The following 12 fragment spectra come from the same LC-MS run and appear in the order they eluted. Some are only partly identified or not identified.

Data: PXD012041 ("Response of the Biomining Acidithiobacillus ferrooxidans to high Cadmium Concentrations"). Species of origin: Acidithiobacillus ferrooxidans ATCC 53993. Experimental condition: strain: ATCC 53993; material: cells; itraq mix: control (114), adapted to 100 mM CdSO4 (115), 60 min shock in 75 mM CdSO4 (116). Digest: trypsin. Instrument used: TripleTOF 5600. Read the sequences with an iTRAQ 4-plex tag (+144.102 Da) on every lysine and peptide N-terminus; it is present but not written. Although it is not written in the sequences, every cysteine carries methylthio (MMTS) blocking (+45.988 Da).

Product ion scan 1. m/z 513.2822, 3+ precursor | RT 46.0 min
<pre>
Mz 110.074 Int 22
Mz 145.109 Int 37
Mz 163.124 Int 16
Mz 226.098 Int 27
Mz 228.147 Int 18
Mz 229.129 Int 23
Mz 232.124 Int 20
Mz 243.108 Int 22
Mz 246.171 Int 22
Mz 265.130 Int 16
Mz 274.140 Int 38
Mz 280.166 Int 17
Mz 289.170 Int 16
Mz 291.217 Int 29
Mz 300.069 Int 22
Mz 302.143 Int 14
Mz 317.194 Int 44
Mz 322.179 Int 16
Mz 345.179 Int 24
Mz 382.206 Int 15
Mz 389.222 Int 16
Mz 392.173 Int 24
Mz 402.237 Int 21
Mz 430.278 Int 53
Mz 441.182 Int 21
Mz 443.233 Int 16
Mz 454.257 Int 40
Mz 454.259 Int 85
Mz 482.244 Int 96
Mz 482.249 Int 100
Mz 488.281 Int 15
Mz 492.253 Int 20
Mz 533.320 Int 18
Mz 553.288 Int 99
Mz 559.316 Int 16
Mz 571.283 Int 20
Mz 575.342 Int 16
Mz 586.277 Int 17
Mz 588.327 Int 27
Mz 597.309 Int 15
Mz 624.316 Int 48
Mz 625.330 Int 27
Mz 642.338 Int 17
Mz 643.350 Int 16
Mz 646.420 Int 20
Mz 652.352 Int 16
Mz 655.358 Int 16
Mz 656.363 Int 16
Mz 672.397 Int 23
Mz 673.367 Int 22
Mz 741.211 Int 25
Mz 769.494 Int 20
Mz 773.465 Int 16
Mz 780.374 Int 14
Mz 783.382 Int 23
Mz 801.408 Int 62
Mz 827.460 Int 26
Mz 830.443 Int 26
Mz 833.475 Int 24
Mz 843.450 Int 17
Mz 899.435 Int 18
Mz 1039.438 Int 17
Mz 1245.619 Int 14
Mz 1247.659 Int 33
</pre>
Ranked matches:
#1 EAHAALENQLAAR | high, 85%
#2 something unlisted | very low, 15%
Elemental formula: C62[13C]3H108N21[15N]O21
Bond coverage: 6 of 12
Labelled peaks: cleaved tag = 145.109, y2-18 = 228.147, y2-17 = 229.129, y3 = 317.194, y4 = 430.278, a3 = 454.257, b8-17^2 = 482.244, b3 = 482.249, b4 = 553.288, y11-18^2 = 588.327, b5 = 624.316, y6-17 = 655.358, y7 = 801.408, y12-17 = 1247.659

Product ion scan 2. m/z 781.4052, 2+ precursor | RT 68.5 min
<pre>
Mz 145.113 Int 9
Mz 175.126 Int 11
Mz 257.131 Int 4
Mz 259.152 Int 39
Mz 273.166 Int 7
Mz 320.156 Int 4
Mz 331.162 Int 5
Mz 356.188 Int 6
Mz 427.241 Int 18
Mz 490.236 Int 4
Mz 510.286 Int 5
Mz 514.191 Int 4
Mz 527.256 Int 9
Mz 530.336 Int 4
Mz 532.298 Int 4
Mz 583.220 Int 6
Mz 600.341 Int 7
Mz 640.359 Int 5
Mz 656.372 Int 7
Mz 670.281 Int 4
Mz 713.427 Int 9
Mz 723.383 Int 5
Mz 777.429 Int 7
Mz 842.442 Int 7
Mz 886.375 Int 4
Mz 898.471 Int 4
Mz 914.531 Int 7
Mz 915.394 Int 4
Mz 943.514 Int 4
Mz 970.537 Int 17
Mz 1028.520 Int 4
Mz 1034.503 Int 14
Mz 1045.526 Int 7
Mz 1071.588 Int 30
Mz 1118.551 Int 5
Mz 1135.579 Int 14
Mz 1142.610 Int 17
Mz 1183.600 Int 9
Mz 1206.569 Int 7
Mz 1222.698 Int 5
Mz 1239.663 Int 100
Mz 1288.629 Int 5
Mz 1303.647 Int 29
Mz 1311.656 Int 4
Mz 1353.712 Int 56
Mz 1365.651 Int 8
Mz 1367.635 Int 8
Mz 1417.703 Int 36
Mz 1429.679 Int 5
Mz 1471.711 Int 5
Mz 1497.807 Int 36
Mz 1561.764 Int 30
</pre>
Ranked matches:
#1 NPATGAEIM[Oxidation]IAASR | high, 90%
Elemental formula: C62[13C]3H112N19[15N]O22S
Bond coverage: 5 of 13
Labelled peaks: b1 = 259.152, b3 = 427.241, b4-18 = 510.286, y7-64 = 713.427, y7 = 777.429, b8 = 898.471, y10-64 = 970.537, b9 = 1045.526, y11-17 = 1118.551, y11 = 1135.579, y12-64 = 1142.610, y13-64 = 1239.663, y13 = 1303.647

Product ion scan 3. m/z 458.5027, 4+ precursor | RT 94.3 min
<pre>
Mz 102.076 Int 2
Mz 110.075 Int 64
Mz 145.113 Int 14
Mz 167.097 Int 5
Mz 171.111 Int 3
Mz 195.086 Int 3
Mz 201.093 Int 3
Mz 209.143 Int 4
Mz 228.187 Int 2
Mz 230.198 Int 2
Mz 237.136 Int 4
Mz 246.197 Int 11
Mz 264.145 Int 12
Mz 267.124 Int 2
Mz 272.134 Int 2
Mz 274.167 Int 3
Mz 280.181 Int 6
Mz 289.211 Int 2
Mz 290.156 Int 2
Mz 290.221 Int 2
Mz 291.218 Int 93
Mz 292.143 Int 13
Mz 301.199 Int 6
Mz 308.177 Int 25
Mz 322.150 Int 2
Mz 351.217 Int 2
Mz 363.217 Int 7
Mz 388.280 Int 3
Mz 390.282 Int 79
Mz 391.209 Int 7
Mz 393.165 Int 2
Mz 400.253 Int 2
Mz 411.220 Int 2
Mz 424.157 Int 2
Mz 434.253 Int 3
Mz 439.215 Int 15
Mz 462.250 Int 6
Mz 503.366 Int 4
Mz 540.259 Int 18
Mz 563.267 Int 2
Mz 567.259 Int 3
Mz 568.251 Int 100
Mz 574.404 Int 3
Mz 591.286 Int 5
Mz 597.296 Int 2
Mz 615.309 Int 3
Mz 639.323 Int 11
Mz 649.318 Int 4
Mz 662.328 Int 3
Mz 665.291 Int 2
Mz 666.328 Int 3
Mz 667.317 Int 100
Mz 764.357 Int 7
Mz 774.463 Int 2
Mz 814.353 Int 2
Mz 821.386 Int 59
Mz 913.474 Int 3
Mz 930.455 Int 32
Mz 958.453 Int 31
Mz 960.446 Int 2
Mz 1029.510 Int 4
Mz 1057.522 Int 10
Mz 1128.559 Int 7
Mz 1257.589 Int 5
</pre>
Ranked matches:
#1 YMEVPGHVAEAIVK | very high, 99%
Elemental formula: C78[13C]6H135N19[15N]2O22S
Bond coverage: 12 of 13
Labelled peaks: internal VA = 171.111, internal GH = 195.086, internal HV = 237.136, a1 = 280.181, y1 = 291.218, b1 = 308.177, y2 = 390.282, internal VPGH = 391.209, a2 = 411.220, b2 = 439.215, y3 = 503.366, a3 = 540.259, b3 = 568.251, y4 = 574.404, internal PGHVAE = 591.286, a4 = 639.323, b4-18 = 649.318, b4 = 667.317, b6 = 821.386, a7 = 930.455, b7 = 958.453, b8 = 1057.522, b9 = 1128.559, b10 = 1257.589

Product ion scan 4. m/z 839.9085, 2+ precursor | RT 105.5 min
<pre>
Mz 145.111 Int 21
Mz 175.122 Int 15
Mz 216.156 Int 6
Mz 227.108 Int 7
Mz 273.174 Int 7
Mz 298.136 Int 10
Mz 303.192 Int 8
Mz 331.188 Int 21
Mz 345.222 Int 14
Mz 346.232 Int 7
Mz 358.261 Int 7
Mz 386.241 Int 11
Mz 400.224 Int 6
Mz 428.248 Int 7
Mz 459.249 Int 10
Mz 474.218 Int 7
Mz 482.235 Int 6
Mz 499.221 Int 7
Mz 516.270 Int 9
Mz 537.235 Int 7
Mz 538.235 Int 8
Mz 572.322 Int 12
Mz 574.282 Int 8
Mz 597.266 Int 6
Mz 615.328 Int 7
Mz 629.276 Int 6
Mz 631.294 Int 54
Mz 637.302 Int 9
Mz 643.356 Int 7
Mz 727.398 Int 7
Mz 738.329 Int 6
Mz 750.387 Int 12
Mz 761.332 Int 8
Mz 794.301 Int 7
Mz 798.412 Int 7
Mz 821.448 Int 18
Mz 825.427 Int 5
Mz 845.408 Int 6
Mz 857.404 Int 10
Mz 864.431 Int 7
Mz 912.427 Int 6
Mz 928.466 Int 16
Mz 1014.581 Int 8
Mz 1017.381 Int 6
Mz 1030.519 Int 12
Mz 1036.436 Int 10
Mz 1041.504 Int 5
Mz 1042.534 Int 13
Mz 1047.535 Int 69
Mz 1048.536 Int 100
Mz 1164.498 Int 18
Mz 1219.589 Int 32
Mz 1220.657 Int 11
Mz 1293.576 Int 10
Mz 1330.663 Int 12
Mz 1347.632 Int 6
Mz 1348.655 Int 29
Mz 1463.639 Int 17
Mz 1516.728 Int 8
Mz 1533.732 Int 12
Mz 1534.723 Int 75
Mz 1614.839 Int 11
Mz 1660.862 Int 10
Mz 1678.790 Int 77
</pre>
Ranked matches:
#1 WQGDPEALYEGLR isolated at M+1 | high, 85%
#2 something unlisted | very low, 15%
Elemental formula: C73[13C]3H112N19[15N]O23
Bond coverage: 8 of 12
Labelled peaks: y1 = 175.122, internal PEA = 298.136, a1 = 303.192, b1 = 331.188, y3 = 345.222, b2 = 459.249, b3 = 516.270, internal PEALY = 574.282, b4 = 631.294, y7 = 821.448, b6 = 857.404, y9-17 = 1030.519, b8 = 1041.504, y9 = 1047.535, y9 13C = 1048.536, y11 = 1219.589, y12 = 1347.632

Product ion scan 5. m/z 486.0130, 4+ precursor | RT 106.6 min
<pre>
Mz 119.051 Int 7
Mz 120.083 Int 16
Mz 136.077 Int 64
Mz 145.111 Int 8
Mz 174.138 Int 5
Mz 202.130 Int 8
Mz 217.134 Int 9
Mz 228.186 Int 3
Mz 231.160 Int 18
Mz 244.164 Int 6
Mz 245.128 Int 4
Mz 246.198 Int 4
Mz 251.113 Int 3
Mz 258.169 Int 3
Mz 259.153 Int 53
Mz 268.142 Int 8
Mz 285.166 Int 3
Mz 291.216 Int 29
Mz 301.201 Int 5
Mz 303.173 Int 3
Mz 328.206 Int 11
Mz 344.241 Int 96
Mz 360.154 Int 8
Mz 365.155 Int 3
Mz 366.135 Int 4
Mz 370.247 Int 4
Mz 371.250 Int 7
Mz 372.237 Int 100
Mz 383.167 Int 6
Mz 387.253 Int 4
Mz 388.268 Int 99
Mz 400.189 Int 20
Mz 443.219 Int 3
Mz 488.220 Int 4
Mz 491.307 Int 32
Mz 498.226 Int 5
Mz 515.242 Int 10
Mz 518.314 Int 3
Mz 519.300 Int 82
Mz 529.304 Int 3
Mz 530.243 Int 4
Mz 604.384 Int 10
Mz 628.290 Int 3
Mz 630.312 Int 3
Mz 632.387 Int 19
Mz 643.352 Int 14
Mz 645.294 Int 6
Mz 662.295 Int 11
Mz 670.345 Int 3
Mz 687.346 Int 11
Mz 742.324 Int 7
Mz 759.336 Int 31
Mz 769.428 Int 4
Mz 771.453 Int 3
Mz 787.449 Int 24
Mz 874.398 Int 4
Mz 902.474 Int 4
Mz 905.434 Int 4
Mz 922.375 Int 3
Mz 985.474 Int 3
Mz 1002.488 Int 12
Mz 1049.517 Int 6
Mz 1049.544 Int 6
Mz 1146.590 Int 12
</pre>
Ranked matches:
#1 GGIFLYPFDQRDPK | very high, 99%
Elemental formula: C86[13C]6H137N21[15N]2O23
Bond coverage: 11 of 13
Labelled peaks: F immonium = 120.083, Y immonium = 136.077, a1 = 174.138, b1 = 202.130, internal PF-28 = 217.134, a2 = 231.160, internal PF = 245.128, b2 = 259.153, internal QR = 285.166, y1 = 291.216, a3 = 344.241, internal PFD = 360.154, b3 = 372.237, y2 = 388.268, internal DQR = 400.189, a4 = 491.307, b4 = 519.300, b5 = 632.387, internal PFDQRD = 759.336, y5-18 = 769.428, y5 = 787.449, y6 = 902.474, y7 = 1049.544, y8 = 1146.590

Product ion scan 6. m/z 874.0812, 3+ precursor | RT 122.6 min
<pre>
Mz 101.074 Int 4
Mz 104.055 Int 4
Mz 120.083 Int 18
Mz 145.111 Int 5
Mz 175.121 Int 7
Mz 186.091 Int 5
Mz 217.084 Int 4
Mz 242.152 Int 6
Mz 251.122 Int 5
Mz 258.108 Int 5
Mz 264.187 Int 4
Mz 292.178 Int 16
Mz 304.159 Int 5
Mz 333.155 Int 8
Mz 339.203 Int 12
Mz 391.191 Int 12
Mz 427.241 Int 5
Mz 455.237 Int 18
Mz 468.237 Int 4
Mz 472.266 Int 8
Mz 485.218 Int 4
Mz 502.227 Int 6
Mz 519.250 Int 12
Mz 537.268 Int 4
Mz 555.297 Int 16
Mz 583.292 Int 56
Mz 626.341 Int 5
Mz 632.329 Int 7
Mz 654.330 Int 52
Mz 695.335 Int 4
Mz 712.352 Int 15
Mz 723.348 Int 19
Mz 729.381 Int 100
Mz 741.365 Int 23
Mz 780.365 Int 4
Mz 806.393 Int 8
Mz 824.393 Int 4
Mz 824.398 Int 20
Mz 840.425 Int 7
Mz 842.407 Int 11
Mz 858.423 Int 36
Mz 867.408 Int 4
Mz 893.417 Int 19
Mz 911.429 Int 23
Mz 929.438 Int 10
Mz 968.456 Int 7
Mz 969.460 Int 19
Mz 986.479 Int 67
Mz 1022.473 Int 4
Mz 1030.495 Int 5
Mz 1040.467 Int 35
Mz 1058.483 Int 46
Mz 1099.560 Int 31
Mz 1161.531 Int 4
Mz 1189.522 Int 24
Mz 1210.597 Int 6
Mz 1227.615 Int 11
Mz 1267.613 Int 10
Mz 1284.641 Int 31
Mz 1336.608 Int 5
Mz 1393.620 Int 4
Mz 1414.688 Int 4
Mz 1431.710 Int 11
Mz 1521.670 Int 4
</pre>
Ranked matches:
#1 FYQASTSEMFGQIQEPLQSER | very high, 99%
Elemental formula: C112[13C]3H174N29[15N]O38S
Bond coverage: 20 of 20
Labelled peaks: F immonium = 120.083, y1 = 175.121, y4-18^2 = 251.122, internal QE = 258.108, b1 = 292.178, y2 = 304.159, internal FGQ = 333.155, y3 = 391.191, a2 = 427.241, b2 = 455.237, y4-17 = 502.227, y4 = 519.250, a3 = 555.297, b3 = 583.292, a4 = 626.341, y5 = 632.329, b4 = 654.330, y6-17 = 712.352, b5-18 = 723.348, y6 = 729.381, b5 = 741.365, b6-18 = 824.398, y7-18 = 840.425, b6 = 842.407, y7 = 858.423, b7-18 = 911.429, b7 = 929.438, y8-18 = 968.456, y8-17 = 969.460, y8 = 986.479, b8-18 = 1040.467, b8 = 1058.483, y9 = 1099.560, a9 = 1161.531, b9 = 1189.522, y10-17 = 1210.597, y10 = 1227.615, y11-17 = 1267.613, y11 = 1284.641, b10 = 1336.608, b11 = 1393.620, y12-17 = 1414.688, y12 = 1431.710, b12 = 1521.670

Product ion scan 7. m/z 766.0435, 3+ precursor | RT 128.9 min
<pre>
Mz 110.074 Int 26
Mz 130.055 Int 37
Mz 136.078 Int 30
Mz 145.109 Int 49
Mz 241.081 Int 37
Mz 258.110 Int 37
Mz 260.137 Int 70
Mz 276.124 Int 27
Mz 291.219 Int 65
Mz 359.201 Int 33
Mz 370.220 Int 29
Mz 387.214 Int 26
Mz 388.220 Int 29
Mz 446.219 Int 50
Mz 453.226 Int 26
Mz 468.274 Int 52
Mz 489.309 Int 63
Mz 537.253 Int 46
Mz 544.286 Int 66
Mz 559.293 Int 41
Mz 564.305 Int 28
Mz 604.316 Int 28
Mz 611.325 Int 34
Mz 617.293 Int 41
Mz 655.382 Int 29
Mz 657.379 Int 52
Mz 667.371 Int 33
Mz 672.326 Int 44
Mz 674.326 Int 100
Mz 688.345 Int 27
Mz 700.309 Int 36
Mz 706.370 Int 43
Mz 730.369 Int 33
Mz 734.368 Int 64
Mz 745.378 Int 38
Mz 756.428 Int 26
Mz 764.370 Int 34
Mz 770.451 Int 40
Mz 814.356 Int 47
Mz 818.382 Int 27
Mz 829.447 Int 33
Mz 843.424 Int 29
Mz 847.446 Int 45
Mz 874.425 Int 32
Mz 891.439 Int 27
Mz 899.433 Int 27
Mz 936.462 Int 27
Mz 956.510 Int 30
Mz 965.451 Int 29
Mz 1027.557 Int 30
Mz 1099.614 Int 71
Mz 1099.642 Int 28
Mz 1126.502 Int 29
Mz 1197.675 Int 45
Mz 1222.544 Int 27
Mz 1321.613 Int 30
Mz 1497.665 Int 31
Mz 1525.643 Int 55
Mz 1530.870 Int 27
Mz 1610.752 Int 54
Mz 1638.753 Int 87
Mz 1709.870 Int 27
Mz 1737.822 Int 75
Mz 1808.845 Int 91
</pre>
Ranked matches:
#1 DWLDAEHDDRQIVAVLEQ | very high, 99%
Elemental formula: C97[13C]3H154N27[15N]O34
Bond coverage: 10 of 17
Labelled peaks: H immonium = 110.074, cleaved tag = 145.109, y2-18 = 258.110, b1 = 260.137, y2 = 276.124, b2 = 446.219, b3 = 559.293, b4 = 674.326, b5 = 745.378, b8 = 1126.502, b12 = 1638.753, b13 = 1737.822, b14 = 1808.845

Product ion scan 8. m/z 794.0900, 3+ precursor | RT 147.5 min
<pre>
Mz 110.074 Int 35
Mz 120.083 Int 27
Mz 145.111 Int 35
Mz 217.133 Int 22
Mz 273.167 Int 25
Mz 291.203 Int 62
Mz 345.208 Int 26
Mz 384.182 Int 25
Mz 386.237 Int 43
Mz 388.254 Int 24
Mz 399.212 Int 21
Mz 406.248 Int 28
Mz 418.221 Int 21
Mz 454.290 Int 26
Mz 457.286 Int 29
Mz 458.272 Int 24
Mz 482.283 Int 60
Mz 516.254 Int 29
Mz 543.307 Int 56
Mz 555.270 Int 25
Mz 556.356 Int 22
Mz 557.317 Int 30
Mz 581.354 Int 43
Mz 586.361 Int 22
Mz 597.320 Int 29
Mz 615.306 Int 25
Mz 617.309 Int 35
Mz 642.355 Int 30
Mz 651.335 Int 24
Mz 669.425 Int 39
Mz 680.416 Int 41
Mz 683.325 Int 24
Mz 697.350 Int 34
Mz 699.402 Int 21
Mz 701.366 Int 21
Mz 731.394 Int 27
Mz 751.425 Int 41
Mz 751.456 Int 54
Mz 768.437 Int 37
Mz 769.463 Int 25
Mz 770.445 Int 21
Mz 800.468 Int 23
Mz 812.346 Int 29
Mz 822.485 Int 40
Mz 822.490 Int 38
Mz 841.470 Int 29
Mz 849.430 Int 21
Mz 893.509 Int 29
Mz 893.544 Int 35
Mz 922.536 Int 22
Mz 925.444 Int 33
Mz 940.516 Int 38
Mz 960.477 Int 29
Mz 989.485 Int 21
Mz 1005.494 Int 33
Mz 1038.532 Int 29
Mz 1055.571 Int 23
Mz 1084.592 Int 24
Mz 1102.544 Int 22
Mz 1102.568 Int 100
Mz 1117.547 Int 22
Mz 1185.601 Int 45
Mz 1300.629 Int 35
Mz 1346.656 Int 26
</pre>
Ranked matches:
#1 LLSAGLTPAAAMTLIEHEQGGR | low, 60%
#2 something unlisted | low, 40%
Labelled peaks: b5 = 586.361, y6 = 683.325, y7 = 812.346, y8 = 925.444, y20^2 = 1005.494, y9 = 1038.532

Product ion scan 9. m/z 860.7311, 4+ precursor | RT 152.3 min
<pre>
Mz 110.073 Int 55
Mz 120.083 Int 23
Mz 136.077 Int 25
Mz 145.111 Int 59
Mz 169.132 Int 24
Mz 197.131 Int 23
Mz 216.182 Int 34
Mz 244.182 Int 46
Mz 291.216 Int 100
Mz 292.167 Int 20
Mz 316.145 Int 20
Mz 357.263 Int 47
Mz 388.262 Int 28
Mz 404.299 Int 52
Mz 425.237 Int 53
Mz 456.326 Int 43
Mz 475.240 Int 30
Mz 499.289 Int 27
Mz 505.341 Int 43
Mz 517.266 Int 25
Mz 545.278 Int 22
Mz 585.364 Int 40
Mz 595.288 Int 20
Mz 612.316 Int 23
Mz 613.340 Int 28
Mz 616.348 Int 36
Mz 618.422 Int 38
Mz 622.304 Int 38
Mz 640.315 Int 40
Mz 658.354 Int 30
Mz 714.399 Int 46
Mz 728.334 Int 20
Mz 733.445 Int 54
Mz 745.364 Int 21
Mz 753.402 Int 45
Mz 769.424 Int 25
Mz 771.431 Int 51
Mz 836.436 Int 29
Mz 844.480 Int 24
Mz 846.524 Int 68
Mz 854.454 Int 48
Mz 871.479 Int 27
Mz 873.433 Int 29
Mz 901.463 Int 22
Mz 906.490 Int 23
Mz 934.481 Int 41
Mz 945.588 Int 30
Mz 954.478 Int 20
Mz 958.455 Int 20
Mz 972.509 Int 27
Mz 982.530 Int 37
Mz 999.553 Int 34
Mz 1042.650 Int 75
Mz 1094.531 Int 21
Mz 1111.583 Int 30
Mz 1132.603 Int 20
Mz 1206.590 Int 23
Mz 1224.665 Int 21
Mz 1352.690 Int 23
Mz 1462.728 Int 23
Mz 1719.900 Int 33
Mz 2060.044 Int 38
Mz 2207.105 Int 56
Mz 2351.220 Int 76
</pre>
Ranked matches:
#1 VLVEEGYIQEVKEDVANGHPVLDLTLK | high, 90%
Elemental formula: C147[13C]9H255N36[15N]3O47
Bond coverage: 15 of 26
Labelled peaks: H immonium = 110.073, Y immonium = 136.077, a1 = 216.182, b1 = 244.182, y1 = 291.216, b2 = 357.263, y2 = 404.299, internal PVLD = 425.237, b3 = 456.326, y3 = 505.341, internal KED = 517.266, b4 = 585.364, y4 = 618.422, b5 = 714.399, y5 = 733.445, b6 = 771.431, y6 = 846.524, b7 = 934.481, y7 = 945.588, y8 = 1042.650

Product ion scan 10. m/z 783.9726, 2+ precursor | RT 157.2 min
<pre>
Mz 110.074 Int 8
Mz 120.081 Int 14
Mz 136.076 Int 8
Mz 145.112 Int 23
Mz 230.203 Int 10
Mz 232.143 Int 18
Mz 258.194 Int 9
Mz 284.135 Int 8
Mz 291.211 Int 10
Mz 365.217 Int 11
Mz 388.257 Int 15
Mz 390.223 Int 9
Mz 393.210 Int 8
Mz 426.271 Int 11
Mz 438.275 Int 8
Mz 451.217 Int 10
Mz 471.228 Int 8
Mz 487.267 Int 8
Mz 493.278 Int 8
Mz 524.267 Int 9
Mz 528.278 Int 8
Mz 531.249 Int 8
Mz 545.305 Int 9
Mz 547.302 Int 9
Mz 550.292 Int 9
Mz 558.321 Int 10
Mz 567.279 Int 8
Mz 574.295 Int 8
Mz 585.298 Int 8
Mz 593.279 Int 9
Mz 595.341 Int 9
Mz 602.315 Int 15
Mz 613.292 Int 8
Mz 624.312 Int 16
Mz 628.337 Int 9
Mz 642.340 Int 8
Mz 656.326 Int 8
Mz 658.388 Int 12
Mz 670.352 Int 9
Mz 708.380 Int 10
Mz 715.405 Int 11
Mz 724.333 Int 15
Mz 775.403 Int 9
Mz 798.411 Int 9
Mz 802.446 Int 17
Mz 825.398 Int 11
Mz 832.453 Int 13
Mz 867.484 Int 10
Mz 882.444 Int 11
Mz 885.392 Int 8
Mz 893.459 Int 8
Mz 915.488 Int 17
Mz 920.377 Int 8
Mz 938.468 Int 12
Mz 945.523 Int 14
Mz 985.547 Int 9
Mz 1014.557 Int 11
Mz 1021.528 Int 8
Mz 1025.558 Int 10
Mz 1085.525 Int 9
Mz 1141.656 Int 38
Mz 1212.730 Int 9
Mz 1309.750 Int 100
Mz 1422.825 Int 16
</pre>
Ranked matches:
#1 IPAPVITLALQMR | high, 90%
Elemental formula: C69[13C]3H127N18[15N]O17S
Bond coverage: 4 of 12
Labelled peaks: b1 = 258.194, internal PAPV = 365.217, internal LALQ = 426.271, y4 = 547.302, y10 = 1141.656, y11 = 1212.730, y12 = 1309.750

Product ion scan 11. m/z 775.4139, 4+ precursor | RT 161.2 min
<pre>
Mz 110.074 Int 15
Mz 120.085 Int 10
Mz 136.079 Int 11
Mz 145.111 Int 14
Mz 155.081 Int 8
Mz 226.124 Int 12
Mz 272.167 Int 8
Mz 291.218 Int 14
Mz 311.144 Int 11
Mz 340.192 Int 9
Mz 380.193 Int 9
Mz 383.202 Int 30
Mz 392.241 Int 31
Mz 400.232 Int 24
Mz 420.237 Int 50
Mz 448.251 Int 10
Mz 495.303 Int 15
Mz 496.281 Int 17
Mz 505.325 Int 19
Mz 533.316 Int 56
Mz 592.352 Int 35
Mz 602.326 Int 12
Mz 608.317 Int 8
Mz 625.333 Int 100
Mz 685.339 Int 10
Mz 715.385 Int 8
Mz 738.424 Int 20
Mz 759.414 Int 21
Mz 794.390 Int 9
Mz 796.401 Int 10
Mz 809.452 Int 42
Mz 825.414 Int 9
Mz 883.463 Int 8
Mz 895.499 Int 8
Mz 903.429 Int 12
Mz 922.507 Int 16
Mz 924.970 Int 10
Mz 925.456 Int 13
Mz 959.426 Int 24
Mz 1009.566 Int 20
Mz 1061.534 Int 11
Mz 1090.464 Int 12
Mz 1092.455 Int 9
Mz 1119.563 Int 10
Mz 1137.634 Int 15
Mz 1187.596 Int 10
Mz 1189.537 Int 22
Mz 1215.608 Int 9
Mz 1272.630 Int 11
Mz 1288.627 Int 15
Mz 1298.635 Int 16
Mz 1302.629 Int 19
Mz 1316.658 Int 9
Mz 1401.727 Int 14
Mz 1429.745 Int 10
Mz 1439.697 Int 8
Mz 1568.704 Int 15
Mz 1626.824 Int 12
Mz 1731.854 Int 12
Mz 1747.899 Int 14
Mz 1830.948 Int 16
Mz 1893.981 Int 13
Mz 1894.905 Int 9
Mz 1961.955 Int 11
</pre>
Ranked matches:
#1 AGFLPEYLELRDAQTLQSLALPQPGAR | high, 90%
Elemental formula: C137[13C]3H224N37[15N]O41
Bond coverage: 11 of 26
Labelled peaks: internal PG = 155.081, y4-17 = 383.202, a3 = 392.241, y4 = 400.232, b3 = 420.237, y10-18^2 = 496.281, a4 = 505.325, b4 = 533.316, y6-17 = 608.317, y6 = 625.333, y7 = 738.424, b6 = 759.414, y8 = 809.452, b15^2 = 924.970, y10 = 1009.566, y11 = 1137.634, b14 = 1747.899, b15-18 = 1830.948

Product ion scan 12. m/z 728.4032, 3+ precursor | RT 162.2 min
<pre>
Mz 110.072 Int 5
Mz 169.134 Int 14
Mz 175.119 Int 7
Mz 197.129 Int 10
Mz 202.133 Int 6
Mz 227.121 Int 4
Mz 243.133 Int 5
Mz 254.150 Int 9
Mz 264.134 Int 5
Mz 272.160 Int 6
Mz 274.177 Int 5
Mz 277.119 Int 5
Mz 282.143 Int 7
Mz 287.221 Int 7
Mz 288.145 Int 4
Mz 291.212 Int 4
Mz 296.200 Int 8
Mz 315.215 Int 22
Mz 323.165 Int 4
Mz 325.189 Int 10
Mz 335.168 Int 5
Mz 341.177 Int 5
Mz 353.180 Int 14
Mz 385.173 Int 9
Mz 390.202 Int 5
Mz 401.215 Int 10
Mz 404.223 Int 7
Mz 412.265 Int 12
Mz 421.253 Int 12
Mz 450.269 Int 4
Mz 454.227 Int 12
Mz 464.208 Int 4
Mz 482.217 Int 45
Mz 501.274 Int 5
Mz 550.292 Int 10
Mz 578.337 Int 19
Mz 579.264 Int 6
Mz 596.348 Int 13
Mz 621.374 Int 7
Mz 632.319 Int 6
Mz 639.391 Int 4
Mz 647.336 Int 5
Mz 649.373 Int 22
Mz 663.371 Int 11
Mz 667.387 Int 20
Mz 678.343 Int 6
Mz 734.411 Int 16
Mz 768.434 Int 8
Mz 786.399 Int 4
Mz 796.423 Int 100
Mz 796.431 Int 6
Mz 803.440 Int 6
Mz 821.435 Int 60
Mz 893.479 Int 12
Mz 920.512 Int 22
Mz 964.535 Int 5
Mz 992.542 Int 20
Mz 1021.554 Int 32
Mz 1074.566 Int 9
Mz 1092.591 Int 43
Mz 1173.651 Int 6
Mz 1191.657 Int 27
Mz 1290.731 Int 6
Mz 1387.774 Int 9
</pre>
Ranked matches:
#1 GLPPSAEPVVATVSALEFVR | very high, 99%
Elemental formula: C97[13C]3H163N24[15N]O29
Bond coverage: 17 of 19
Labelled peaks: internal PV-28 = 169.134, y1 = 175.119, internal PV = 197.129, b1 = 202.133, internal LE = 243.133, internal VAT-18 = 254.150, internal PPS-18 = 264.134, internal VAT = 272.160, internal EF = 277.119, internal PPS = 282.143, a2 = 287.221, b2 = 315.215, internal PPSA = 353.180, internal LEF = 390.202, y3-17 = 404.223, b3 = 412.265, y3 = 421.253, internal PPSAE = 482.217, y4 = 550.292, b5-18 = 578.337, b5 = 596.348, a6 = 639.391, b6-18 = 649.373, y5 = 663.371, b6 = 667.387, y6 = 734.411, a7 = 768.434, b7 = 796.431, y7-18 = 803.440, y7 = 821.435, b8 = 893.479, y8 = 920.512, b9 = 992.542, y9 = 1021.554, y10-18 = 1074.566, y10 = 1092.591, y11-18 = 1173.651, y11 = 1191.657, y12 = 1290.731, y13 = 1387.774